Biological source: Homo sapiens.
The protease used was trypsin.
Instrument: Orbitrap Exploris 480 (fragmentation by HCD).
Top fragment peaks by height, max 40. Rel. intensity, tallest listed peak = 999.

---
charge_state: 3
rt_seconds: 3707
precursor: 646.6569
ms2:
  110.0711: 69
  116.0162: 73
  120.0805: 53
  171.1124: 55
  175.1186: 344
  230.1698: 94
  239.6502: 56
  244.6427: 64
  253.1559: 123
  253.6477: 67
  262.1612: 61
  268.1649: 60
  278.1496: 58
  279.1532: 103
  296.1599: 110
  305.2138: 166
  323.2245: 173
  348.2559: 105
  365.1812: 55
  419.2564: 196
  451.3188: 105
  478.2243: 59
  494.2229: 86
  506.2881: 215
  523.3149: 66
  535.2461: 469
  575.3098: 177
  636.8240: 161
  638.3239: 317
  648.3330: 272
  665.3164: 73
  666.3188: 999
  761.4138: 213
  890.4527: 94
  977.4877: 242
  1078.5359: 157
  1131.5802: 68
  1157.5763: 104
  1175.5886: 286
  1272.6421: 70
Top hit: [TMTpro]-NSC[Carbamidomethyl]PPTSELLGTSDR
P(correct): 0.99
Chemical formula: C73[13C]7H133N21[15N]2O30S
Backbone bonds with an ion: 12 of 14
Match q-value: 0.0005
Organism: Homo sapiens
Residues the ladder does not order: T12-D14
Peak identities: internal-LG = 171.11 | y1 = 175.12 | internal-PPT-H2O = 278.15 | internal-PPT = 296.16 | intact tag = 305.21 | b1 = 419.26 | y4 = 478.22 | b2 = 506.29 | y5 = 535.25 | y12++ = 636.82 | a3 = 638.32 | y6 = 648.33 | b3 = 666.32 | y7 = 761.41 | y8 = 890.45 | y9 = 977.49 | y10 = 1078.54 | y11-H2O = 1157.58 | y11 = 1175.59 | y12 = 1272.64